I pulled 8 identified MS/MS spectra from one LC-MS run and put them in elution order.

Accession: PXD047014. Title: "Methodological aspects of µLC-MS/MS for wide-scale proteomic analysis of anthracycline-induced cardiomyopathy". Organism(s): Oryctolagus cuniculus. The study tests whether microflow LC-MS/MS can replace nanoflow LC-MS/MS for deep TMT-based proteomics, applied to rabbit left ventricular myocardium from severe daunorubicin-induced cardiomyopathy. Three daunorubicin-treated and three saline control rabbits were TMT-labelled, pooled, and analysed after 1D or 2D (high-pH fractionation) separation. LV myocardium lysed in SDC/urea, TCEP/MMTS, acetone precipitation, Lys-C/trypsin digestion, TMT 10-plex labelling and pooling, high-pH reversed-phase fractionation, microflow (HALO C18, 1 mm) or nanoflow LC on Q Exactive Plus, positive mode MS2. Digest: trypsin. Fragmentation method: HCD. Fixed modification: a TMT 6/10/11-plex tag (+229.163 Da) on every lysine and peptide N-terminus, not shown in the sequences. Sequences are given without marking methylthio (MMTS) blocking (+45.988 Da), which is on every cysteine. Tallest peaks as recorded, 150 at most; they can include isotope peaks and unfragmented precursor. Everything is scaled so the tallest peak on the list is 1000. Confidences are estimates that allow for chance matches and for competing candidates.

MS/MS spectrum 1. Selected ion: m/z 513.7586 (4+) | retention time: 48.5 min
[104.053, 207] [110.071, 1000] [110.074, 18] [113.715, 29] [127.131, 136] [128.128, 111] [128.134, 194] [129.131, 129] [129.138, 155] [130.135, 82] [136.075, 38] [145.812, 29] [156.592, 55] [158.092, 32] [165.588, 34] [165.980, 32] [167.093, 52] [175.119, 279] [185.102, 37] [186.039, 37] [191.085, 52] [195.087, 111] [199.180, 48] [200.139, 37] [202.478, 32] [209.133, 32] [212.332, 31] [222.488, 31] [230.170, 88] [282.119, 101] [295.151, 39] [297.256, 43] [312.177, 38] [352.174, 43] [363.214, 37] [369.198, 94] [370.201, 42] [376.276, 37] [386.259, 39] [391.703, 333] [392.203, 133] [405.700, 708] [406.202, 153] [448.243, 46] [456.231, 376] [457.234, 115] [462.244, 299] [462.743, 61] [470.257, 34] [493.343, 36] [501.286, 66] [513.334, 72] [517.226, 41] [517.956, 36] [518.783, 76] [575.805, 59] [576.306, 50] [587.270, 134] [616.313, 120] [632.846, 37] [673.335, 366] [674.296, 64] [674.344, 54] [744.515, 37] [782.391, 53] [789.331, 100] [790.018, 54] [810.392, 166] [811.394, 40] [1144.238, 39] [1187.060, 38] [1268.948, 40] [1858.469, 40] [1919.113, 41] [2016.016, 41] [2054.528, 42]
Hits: {"GVDDGHIININ(deam)SMSGHR": 0.90}
Theoretical neutral mass: 2051.0057 Da | Explained intensity: 77%
Marked peaks:
ion	m/z
y1	175.119
y2	312.177
y2++	156.592
y3	369.198
y3++	185.102
y4	456.231
y5	587.270
y6	674.296
y7	789.331
b2	386.259
b3	501.286
b4	616.313
b5	673.335
b6	810.392
b6++	405.700
b7++	462.244
b8++	518.783
b9++	575.805
y1-NH3	158.092
y2-NH3	295.151
y3-NH3	352.174
int(GH-CO)	167.093
int(GH)	195.087
int(SGH)	282.119
imm(M)	104.053
imm(H)	110.071
tag ion	230.170
reporter	127.131
reporter	128.128
reporter	128.134
reporter	129.131
reporter	129.138
reporter	130.135
y3 isotope	370.201
b6++ isotope	406.202
y4 isotope	457.234
b7++ isotope	462.743
b9++ isotope	576.306
b5 isotope	674.344
b6 isotope	811.394

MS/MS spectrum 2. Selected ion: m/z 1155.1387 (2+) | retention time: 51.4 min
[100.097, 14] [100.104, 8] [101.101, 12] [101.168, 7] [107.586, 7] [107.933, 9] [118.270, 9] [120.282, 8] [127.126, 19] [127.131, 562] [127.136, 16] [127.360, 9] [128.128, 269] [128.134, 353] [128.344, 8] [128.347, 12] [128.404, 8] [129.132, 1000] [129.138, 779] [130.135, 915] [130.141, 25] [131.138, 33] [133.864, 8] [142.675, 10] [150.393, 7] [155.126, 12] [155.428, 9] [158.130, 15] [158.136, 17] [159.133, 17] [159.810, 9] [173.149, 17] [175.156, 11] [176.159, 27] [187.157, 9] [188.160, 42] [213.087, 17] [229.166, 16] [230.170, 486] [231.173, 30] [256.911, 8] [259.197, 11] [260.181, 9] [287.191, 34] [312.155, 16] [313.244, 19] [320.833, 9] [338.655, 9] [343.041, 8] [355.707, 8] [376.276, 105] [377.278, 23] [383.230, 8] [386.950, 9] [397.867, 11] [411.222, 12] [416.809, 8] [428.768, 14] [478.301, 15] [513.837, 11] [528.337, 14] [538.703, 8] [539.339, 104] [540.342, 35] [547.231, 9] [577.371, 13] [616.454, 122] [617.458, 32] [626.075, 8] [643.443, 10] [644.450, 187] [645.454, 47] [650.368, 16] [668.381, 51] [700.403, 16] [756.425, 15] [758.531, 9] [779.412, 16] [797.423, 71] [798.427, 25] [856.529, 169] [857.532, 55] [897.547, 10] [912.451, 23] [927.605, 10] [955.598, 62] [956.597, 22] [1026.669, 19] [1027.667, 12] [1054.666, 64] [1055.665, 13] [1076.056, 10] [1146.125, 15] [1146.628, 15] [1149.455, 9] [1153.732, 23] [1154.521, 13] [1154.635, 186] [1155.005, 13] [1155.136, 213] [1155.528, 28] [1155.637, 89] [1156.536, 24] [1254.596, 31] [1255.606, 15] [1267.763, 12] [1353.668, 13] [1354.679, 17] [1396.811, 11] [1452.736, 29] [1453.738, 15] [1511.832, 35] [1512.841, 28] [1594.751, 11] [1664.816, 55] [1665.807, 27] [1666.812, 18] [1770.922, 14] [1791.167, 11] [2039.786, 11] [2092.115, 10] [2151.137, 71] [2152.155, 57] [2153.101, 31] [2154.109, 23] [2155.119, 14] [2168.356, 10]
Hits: {"GKPDVVVNEDEEYK picked at isotope +1": 0.99}
Theoretical neutral mass: 2307.2567 Da | Explained intensity: 88% | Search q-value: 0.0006
Marked peaks:
ion	m/z
y1	376.276
y2	539.339
y3	668.381
y4	797.423
y5	912.451
y8	1254.596
y9	1353.668
y10	1452.736
y12	1664.816
b1	287.191
b2	644.450
b4	856.529
b5	955.598
b6	1054.666
b7++	577.371
b8	1267.763
b9	1396.811
b10	1511.832
b10++	756.425
y3-H2O	650.368
y4-H2O	779.412
a1	259.197
a2	616.454
a5	927.605
a6	1026.669
precursor-NH3++	1146.125
precursor++	1154.635
int(PD)	213.087
int(PDV)	312.155
int(PDVV)	411.222
tag ion	230.170
reporter	127.126
reporter	127.131
reporter	127.136
reporter	128.128
reporter	128.134
reporter	129.132
reporter	129.138
reporter	130.135
reporter	130.141
reporter	131.138
tag ion isotope	231.173
y1 isotope	377.278
y2 isotope	540.342
a2 isotope	617.458
b2 isotope	645.454
y4 isotope	798.427
b4 isotope	857.532
b5 isotope	956.597
a6 isotope	1027.667
b6 isotope	1055.665
precursor-NH3++ isotope	1146.628
precursor++ isotope	1155.136
precursor++ 2nd isotope	1155.637
y8 isotope	1255.606
y9 isotope	1354.679
y10 isotope	1453.738
b10 isotope	1512.841
y12 isotope	1665.807
y12 2nd isotope	1666.812

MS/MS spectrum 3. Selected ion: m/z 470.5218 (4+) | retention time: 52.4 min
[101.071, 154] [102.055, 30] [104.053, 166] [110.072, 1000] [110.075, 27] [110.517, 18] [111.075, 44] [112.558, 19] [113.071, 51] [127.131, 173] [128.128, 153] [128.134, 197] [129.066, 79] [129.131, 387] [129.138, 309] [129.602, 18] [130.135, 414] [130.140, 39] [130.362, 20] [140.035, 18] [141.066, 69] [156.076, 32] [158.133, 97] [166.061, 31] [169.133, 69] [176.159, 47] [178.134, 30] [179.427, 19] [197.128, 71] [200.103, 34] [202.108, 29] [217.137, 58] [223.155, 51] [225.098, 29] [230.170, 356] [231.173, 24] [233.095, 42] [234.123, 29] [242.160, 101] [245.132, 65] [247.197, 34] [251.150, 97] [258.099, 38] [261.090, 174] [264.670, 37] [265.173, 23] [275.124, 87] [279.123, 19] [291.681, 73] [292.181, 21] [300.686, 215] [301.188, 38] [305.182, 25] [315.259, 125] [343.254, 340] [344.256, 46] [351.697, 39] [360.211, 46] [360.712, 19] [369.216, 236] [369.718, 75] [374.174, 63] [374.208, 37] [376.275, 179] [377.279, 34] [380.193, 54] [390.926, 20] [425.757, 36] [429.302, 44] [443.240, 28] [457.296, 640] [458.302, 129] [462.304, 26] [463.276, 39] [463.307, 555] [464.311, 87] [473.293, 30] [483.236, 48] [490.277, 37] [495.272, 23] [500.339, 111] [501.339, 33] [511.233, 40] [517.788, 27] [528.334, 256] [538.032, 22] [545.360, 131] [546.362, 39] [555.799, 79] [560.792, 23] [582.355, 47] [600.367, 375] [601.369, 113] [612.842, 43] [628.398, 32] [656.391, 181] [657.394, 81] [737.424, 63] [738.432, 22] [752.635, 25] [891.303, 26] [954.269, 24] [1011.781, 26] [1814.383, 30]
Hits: {"INAQIMELHHSK": 0.99}
Theoretical neutral mass: 1878.0551 Da | Explained intensity: 83% | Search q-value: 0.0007 | Peptide ends: one end was not made by the enzyme
Marked peaks:
ion	m/z
y1	376.275
y2	463.307
y3	600.367
y3++	300.686
y4	737.424
y4++	369.216
y5++	425.757
y6++	490.277
y7++	555.799
b1	343.254
b2	457.296
b3	528.334
b4	656.391
y2-H2O++	223.155
y3-H2O	582.355
y3-H2O++	291.681
y4-H2O++	360.211
a1	315.259
a2	429.302
a3	500.339
a4	628.398
int(AQ)	200.103
int(IM-CO)	217.137
int(HS)	225.098
int(ME-CO)	233.095
int(IM)	245.132
int(LH)	251.150
int(ME)	261.090
int(HH)	275.124
int(IME)	374.174
int(ELH)	380.193
int(MELH)	511.233
imm(Q)	101.071
imm(E)	102.055
imm(M)	104.053
imm(H)	110.072
tag ion	230.170
reporter	127.131
reporter	128.128
reporter	128.134
reporter	129.131
reporter	129.138
reporter	130.135
reporter	130.140
imm(H) isotope	111.075
tag ion isotope	231.173
y3-H2O++ isotope	292.181
y3++ isotope	301.188
b1 isotope	344.256
y4-H2O++ isotope	360.712
y4++ isotope	369.718
y1 isotope	377.279
b2 isotope	458.302
y2 isotope	464.311
a3 isotope	501.339
y3 isotope	601.369
b4 isotope	657.394
y4 isotope	738.432

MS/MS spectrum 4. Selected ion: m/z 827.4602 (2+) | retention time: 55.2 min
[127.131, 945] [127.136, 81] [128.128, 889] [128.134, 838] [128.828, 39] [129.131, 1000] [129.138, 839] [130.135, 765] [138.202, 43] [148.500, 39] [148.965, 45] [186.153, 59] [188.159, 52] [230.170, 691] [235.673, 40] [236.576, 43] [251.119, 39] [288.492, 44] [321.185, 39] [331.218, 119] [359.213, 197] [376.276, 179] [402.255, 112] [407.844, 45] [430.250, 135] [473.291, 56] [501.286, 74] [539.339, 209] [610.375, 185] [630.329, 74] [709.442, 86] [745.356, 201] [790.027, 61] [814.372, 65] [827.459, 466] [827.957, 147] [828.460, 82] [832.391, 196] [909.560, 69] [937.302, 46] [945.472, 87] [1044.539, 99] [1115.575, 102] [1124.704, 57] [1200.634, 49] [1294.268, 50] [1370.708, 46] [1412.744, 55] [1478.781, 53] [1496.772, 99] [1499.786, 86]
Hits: {"EAAEN(deam)SLVAYK": 0.99}
Theoretical neutral mass: 1652.9027 Da | Explained intensity: 89% | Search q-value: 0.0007
Marked peaks:
ion	m/z
y1	376.276
y2	539.339
y3	610.375
y4	709.442
y6	909.560
b1	359.213
b2	430.250
b3	501.286
b4	630.329
b5	745.356
b6	832.391
b7	945.472
b8	1044.539
b9	1115.575
b6-H2O	814.372
a1	331.218
a2	402.255
a3	473.291
precursor++	827.459
tag ion	230.170
reporter	127.131
reporter	127.136
reporter	128.128
reporter	128.134
reporter	129.131
reporter	129.138
reporter	130.135
precursor++ isotope	827.957
precursor++ 2nd isotope	828.460

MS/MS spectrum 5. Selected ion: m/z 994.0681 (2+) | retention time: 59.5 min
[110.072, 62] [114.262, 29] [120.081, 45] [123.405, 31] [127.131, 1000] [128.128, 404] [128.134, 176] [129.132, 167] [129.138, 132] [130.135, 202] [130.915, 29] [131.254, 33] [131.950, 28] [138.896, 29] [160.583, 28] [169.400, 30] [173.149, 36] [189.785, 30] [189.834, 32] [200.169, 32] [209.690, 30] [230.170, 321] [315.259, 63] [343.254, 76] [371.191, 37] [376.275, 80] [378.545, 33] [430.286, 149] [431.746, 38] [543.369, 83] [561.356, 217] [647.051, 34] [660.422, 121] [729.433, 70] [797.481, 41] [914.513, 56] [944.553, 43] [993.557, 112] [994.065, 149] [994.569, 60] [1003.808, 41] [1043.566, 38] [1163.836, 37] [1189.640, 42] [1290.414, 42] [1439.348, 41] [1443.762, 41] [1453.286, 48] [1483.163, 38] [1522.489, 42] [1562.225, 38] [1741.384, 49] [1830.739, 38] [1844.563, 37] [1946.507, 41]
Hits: {"LSIGEGQQFHVGGAK picked at isotope +1": 0.99}
Theoretical neutral mass: 1985.1100 Da | Explained intensity: 79% | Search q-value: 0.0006
Marked peaks:
ion	m/z
y1	376.275
y4	561.356
y5	660.422
y6	797.481
y7	944.553
y12	1443.762
b1	343.254
b2	430.286
b3	543.369
b5	729.433
b7	914.513
b9	1189.640
a1	315.259
precursor++	993.557
imm(H)	110.072
imm(F)	120.081
tag ion	230.170
reporter	127.131
reporter	128.128
reporter	128.134
reporter	129.132
reporter	129.138
reporter	130.135
precursor++ isotope	994.065
precursor++ 2nd isotope	994.569

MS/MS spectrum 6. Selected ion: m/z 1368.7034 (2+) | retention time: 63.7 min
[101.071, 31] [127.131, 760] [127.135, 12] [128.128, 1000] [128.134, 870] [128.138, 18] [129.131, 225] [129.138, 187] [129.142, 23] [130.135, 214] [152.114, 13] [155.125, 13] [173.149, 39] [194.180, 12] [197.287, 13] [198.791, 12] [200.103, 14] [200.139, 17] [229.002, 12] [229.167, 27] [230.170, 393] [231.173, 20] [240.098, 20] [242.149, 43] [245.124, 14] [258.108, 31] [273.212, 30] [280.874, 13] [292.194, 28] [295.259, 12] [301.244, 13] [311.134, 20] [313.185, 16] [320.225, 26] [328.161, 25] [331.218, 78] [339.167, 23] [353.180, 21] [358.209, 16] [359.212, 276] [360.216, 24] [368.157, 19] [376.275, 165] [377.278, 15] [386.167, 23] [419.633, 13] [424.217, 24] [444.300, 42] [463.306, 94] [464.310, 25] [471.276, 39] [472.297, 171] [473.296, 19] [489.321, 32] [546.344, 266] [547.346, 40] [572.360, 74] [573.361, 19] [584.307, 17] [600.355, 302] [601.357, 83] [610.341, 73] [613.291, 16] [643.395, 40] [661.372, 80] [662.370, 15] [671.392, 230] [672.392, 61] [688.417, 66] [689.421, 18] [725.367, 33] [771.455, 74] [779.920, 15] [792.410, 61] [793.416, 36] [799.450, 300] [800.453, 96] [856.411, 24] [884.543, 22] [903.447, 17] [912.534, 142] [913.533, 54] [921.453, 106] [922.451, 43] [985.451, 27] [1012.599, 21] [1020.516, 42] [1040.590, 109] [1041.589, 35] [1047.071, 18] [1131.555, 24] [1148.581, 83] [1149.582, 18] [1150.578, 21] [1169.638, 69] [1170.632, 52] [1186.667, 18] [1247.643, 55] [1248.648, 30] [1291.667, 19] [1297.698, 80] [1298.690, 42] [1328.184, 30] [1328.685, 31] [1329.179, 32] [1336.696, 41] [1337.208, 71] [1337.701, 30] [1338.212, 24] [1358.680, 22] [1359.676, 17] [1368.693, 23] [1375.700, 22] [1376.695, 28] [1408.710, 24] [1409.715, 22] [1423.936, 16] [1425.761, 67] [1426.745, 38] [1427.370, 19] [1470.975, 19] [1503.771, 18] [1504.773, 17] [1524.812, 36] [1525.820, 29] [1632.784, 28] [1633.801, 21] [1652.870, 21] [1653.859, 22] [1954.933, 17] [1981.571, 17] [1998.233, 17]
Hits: {"ELQAQLQEQQVQVEMDM(ox)SK": 0.99}
Theoretical neutral mass: 2735.3876 Da | Explained intensity: 88% | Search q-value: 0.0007
Marked peaks:
ion	m/z
y1	376.275
y2	463.306
y3	610.341
y4	725.367
y5	856.411
y6	985.451
b1	359.212
b2	472.297
b3	600.355
b4	671.392
b5	799.450
b6	912.534
b7	1040.590
b8	1169.638
b9	1297.698
b10	1425.761
b11	1524.812
b12	1652.870
y3-CH4SO	546.344
y4-CH4SO	661.372
y5-CH4SO	792.410
y6-CH4SO	921.453
y7-CH4SO	1020.516
y8-CH4SO	1148.581
y9-CH4SO	1247.643
y10-CH4SO	1375.700
y11-CH4SO	1503.771
b10-NH3	1408.710
a1	331.218
a2	444.300
a3	572.360
a4	643.395
a5	771.455
a6	884.543
a7	1012.599
precursor-CH4SO++	1336.696
precursor++	1368.693
int(QA)	200.103
int(QE-H2O)	240.098
int(LQ)	242.149
int(QE)	258.108
int(LQA)	313.185
int(QAQ)	328.161
int(QEQ-H2O)	368.157
int(QEQ)	386.167
imm(Q)	101.071
tag ion	230.170
reporter	127.131
reporter	127.135
reporter	128.128
reporter	128.134
reporter	128.138
reporter	129.131
reporter	129.138
reporter	129.142
reporter	130.135
tag ion isotope	231.173
b1 isotope	360.216
y1 isotope	377.278
y2 isotope	464.310
b2 isotope	473.296
y3-CH4SO isotope	547.346
a3 isotope	573.361
b3 isotope	601.357
y4-CH4SO isotope	662.370
b4 isotope	672.392
y5-CH4SO isotope	793.416
b5 isotope	800.453
b6 isotope	913.533
y6-CH4SO isotope	922.451
b7 isotope	1041.589
y8-CH4SO isotope	1149.582
y8-CH4SO 2nd isotope	1150.578
b8 isotope	1170.632
y9-CH4SO isotope	1248.648
precursor-CH4SO++ isotope	1337.208
precursor-CH4SO++ 2nd isotope	1337.701
precursor-CH4SO++ 3rd isotope	1338.212
y10-CH4SO isotope	1376.695
b10-NH3 isotope	1409.715
y11-CH4SO isotope	1504.773
b11 isotope	1525.820

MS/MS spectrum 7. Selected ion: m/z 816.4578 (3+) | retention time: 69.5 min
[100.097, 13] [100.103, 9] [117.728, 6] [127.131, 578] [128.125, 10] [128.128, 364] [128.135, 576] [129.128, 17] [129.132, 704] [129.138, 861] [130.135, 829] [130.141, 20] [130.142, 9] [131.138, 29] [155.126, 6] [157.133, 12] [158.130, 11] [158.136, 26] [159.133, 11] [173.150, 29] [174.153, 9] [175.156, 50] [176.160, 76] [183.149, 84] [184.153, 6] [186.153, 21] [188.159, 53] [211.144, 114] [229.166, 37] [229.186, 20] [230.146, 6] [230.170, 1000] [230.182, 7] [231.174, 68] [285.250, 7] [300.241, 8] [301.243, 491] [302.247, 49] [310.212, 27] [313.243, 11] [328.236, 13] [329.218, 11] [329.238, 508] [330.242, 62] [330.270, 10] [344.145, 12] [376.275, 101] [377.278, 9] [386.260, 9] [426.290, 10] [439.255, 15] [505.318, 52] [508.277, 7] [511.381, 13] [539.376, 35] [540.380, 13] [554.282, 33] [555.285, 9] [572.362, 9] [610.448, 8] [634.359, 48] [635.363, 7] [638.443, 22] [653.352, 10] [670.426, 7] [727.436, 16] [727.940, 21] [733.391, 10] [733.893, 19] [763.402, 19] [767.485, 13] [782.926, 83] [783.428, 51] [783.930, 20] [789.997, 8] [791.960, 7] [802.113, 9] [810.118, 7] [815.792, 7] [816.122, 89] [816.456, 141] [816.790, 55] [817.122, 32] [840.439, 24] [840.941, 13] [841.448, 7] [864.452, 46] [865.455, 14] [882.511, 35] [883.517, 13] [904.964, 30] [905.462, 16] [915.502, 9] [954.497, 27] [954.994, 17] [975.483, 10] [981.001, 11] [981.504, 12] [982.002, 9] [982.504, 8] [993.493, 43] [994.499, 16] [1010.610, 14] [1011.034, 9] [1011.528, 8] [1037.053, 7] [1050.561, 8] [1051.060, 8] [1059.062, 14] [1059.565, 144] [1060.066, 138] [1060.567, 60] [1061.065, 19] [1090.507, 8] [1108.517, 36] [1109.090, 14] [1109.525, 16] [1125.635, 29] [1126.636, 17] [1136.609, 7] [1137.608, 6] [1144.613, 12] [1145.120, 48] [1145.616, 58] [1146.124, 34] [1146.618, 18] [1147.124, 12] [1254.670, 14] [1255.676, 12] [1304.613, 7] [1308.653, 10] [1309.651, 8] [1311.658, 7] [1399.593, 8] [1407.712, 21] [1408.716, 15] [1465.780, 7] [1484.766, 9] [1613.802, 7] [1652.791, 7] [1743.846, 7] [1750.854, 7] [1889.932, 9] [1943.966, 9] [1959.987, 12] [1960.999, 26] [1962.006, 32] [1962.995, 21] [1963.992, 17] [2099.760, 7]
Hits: {"VPLVEDVKDETEEEK picked at isotope +1": 0.99}
Theoretical neutral mass: 2445.3459 Da | Explained intensity: 88% | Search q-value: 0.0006
Marked peaks:
ion	m/z
y1	376.275
y2	505.318
y3	634.359
y4	763.402
y5	864.452
y6	993.493
y7	1108.517
y8	1465.780
y8++	733.391
y9++	782.926
y10++	840.439
y11++	904.964
y12++	954.497
y13++	1011.034
y14++	1059.565
b1	329.238
b2	426.290
b3	539.376
b4	638.443
b5	767.485
b6	882.511
b9++	727.436
b10++	791.960
y6-H2O	975.483
y7-H2O	1090.507
y14-H2O++	1050.561
a1	301.243
a3	511.381
a4	610.448
precursor-H2O+++	810.118
precursor+++	816.122
int(PL-CO)	183.149
int(PL)	211.144
int(PLV)	310.212
int(VED)	344.145
int(PLVE)	439.255
int(PLVED)	554.282
int(DVK)	572.362
int(PLVEDV)	653.352
tag ion	230.170
reporter	127.131
reporter	128.125
reporter	128.128
reporter	128.135
reporter	129.128
reporter	129.132
reporter	129.138
reporter	130.135
reporter	130.141
reporter	130.142
reporter	131.138
int(PL-CO) isotope	184.153
tag ion isotope	231.174
a1 isotope	302.247
b1 isotope	330.242
y1 isotope	377.278
b3 isotope	540.380
int(PLVED) isotope	555.285
y3 isotope	635.363
b9++ isotope	727.940
y8++ isotope	733.893
y9++ isotope	783.428
y9++ 2nd isotope	783.930
precursor+++ isotope	816.456
precursor+++ 2nd isotope	816.790
precursor+++ 3rd isotope	817.122
y10++ isotope	840.941
y10++ 2nd isotope	841.448
y5 isotope	865.455
b6 isotope	883.517
y11++ isotope	905.462
y12++ isotope	954.994
y6 isotope	994.499
y13++ isotope	1011.528
y14-H2O++ isotope	1051.060
y14++ isotope	1060.066
y14++ 2nd isotope	1060.567
y14++ 3rd isotope	1061.065
y7 isotope	1109.525

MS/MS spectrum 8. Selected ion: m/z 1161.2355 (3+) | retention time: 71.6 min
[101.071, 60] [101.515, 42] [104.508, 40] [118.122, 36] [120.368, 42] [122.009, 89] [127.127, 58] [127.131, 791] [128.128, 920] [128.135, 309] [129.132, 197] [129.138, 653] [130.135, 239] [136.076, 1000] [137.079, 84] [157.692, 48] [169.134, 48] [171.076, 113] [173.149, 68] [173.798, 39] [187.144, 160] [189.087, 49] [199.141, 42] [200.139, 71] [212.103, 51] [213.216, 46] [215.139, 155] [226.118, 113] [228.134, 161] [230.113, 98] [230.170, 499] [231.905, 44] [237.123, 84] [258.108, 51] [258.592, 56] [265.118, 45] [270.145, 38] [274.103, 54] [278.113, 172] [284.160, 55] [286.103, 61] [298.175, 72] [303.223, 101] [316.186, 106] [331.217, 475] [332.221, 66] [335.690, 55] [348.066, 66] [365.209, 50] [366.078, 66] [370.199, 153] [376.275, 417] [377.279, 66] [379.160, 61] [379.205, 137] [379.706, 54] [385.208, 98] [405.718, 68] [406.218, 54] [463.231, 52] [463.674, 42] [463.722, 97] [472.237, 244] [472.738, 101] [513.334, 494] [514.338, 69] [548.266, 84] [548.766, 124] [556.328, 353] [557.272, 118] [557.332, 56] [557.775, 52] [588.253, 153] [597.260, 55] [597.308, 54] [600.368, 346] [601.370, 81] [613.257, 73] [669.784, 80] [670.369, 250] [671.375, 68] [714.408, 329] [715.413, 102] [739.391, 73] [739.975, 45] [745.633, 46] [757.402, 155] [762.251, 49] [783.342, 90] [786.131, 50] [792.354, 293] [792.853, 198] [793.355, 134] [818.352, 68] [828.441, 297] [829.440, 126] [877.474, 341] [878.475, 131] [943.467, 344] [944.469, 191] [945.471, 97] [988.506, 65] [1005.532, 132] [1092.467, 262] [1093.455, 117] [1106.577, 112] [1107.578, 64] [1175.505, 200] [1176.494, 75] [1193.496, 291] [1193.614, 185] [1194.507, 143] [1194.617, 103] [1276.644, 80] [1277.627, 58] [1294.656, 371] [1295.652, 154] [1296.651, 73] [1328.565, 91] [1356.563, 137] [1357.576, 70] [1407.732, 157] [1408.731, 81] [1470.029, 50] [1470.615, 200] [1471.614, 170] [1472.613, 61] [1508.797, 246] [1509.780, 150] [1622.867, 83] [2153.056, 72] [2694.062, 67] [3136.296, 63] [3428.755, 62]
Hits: {"TPQNSADCTYNLSSTLTLTSTQYNSHK picked at isotope +2": 0.99}
Theoretical neutral mass: 3478.6750 Da | Explained intensity: 75% | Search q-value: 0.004
Marked peaks:
ion	m/z
y1	376.275
y2	513.334
y3	600.368
y4	714.408
y5	877.474
y6	1005.532
y7	1106.577
y8	1193.614
y8++	597.308
y9	1294.656
y10	1407.732
y11	1508.797
b1	331.217
b3	556.328
b4	670.369
b5	757.402
b6	828.441
b7	943.467
b8	1092.467
b10	1356.563
b11	1470.615
y6-NH3	988.506
y9-H2O	1276.644
y9-NH3	1277.627
b5-H2O	739.391
b9-H2O	1175.505
b9-NH3	1176.494
a1	303.223
int(ST-H2O)	171.076
int(TL-CO)	187.144
int(ST)	189.087
int(NL-CO)	200.139
int(TQ-H2O)	212.103
int(TL)	215.139
int(PQ)	226.118
int(NL)	228.134
int(TQ)	230.113
int(TY-CO)	237.123
int(TY)	265.118
int(SAD)	274.103
int(YN)	278.113
int(TLT-H2O)	298.175
int(TLT)	316.186
int(DCT-H2O)	348.066
int(DCT)	366.078
int(TYN)	379.160
int(PQNSAD)	613.257
imm(Q)	101.071
imm(Y)	136.076
tag ion	230.170
reporter	127.127
reporter	127.131
reporter	128.128
reporter	128.135
reporter	129.132
reporter	129.138
reporter	130.135
imm(Y) isotope	137.079
b1 isotope	332.221
y1 isotope	377.279
y2 isotope	514.338
b3 isotope	557.332
y3 isotope	601.370
b4 isotope	671.375
y4 isotope	715.413
b6 isotope	829.440
y5 isotope	878.475
b7 isotope	944.469
b7 2nd isotope	945.471
y7 isotope	1107.578
y8 isotope	1194.617
y9 isotope	1295.652
y9 2nd isotope	1296.651
b10 isotope	1357.576
y10 isotope	1408.731
b11 isotope	1471.614
b11 2nd isotope	1472.613